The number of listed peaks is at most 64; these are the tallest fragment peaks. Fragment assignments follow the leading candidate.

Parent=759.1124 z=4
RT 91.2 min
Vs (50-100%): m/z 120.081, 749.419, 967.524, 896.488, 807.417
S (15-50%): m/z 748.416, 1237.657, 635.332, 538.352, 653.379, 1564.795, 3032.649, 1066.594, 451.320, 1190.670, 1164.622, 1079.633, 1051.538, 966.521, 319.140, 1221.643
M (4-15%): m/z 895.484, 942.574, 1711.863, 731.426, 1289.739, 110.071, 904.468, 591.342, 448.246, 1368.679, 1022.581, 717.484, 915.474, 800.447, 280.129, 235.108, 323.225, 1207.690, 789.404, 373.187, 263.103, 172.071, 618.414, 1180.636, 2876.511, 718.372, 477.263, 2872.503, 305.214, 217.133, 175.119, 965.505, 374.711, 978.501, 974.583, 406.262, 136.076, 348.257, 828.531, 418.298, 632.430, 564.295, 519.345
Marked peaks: imm(F) at 120.081 | internal GGG at 172.071 | whole tag at 305.214 | b1 at 406.262 | y1 at 451.320 | y2 at 538.352 | b3 at 591.342 | y3 at 653.379 | b5-H2O at 789.404 | y4 at 800.447 | b5 at 807.417 | b6 at 904.468 | y5 at 915.474 | b7 at 1051.538 | b8 at 1164.622 | b9 at 1221.643 | b10 at 1368.679
Rank 1: [+304.2071]-TGQTDPFLGM[+15.9949]MMGLGGGM[+15.9949]DFDSK[+304.2071] (about even); [+304.2071]-TGQTDPFLGM[+15.9949]MM[+15.9949]GLGGGMDFDSK[+304.2071] (less likely); [+304.2071]-TGQTDPFLGM[+15.9949]M[+15.9949]MGLGGGMDFDSK[+304.2071] (less likely)
Too few site-determining ions to place the modification firmly.
Source protein: NAD-dependent protein deacetylase sirtuin-2 (Sirt2, Q5RJQ4) | Location: 253-275

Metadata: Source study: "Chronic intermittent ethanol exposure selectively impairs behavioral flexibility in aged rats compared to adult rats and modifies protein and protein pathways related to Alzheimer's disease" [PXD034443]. Sample origin: Rattus norvegicus. Sample details: material: hippocampus; time: aged (70 weeks old at start); tmt mix: ethanol gavage and water gavage rats; fraction: 2. The peptides come from proteins digested with trypsin. Run on Q Exactive HF.